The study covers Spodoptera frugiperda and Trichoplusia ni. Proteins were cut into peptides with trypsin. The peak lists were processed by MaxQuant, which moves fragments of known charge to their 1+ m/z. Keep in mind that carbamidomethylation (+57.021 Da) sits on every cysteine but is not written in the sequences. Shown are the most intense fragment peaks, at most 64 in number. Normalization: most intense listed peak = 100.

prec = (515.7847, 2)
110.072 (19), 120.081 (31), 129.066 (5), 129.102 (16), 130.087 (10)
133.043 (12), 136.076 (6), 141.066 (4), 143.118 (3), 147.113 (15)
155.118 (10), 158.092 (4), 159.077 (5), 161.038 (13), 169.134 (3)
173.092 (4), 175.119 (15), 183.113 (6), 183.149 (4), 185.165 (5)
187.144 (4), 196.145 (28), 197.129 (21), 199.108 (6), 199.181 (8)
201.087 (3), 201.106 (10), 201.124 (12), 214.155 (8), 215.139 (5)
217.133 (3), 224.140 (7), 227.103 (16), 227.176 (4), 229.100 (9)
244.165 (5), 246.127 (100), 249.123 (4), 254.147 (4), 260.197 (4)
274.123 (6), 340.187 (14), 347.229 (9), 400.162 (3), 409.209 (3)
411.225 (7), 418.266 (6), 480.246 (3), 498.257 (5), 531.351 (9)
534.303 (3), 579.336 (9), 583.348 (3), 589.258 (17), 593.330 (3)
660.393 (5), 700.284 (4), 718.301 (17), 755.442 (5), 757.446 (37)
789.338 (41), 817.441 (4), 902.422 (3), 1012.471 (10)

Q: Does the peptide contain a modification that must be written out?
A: No modifications to list.

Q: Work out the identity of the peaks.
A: y1 = 147.11; y2 = 260.20; y3 = 347.23; y4 = 418.27; y5 = 531.35; y6 = 660.39; y7 = 757.45; b2 = 274.12; y1-H2O = 129.10; y1-NH3 = 130.09; y4-NH3²⁺ = 201.12; a1 = 133.04; a2 = 246.13; IPE internal = 340.19; PELA internal = 411.23; PELAS internal = 498.26

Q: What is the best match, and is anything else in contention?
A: CIPELASLK
How sure: almost certain, 99%
Not ruled out: none in contention

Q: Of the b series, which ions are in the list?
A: b2.

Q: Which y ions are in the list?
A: y1, y2, y3, y4, y5, y6 and y7.

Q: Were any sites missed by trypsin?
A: Missed cleavages: none.

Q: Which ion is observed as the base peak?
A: m/z 246.127: a2, the first 2 residues (CI), charge 1+, minus CO.